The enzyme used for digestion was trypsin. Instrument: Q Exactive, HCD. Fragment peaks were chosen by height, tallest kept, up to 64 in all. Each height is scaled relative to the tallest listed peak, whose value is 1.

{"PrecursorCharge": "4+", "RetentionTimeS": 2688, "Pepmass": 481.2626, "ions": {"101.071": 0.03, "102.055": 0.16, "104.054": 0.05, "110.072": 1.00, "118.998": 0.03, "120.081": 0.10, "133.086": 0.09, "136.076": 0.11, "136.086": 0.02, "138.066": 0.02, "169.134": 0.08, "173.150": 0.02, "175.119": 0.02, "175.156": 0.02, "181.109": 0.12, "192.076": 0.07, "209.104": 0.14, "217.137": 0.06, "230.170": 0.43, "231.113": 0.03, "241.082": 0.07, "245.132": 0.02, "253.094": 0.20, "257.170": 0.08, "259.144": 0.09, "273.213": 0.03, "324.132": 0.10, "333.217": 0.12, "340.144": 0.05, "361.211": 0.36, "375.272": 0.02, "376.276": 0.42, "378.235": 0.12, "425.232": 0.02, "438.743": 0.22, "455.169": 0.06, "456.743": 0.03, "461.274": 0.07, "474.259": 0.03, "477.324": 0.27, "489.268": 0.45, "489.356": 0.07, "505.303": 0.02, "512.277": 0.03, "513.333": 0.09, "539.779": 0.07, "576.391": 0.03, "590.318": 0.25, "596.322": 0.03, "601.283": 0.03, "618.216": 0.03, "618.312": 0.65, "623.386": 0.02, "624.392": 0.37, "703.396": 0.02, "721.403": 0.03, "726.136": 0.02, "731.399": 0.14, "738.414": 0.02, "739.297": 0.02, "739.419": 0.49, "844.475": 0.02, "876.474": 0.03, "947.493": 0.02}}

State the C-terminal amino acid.
Lysine (K).

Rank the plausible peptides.
1. (tmt)-MQELLMAHDFTK(tmt), 0.99

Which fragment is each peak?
[(101.071, "Q immonium"), (102.055, "E immonium"), (104.054, "M immonium"), (110.072, "H immonium"), (120.081, "F immonium"), (181.109, "int(AH-CO)"), (209.104, "int(AH)"), (217.137, "int(LM-CO)"), (230.170, "intact tag"), (245.132, "int(LM)"), (253.094, "int(HD)"), (324.132, "int(AHD)"), (333.217, "a1"), (340.144, "int(MAH)"), (361.211, "b1"), (376.276, "y1"), (438.743, "y5^2"), (455.169, "int(MAHD)"), (461.274, "a2"), (474.259, "y6^2"), (477.324, "y2"), (489.268, "b2"), (539.779, "y7^2"), (590.318, "a3"), (596.322, "y8^2"), (601.283, "b3-NH3"), (618.312, "b3"), (624.392, "y3"), (703.396, "a4"), (721.403, "y4-H2O"), (731.399, "b4"), (739.419, "y4"), (844.475, "b5"), (876.474, "y5")]

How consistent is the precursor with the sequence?
Error in ppm: +0.3 (calculated m/z 481.2625).

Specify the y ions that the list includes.
y1, y2, y3, y4, y5, y6, y7 and y8.

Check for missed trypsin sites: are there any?
There are none.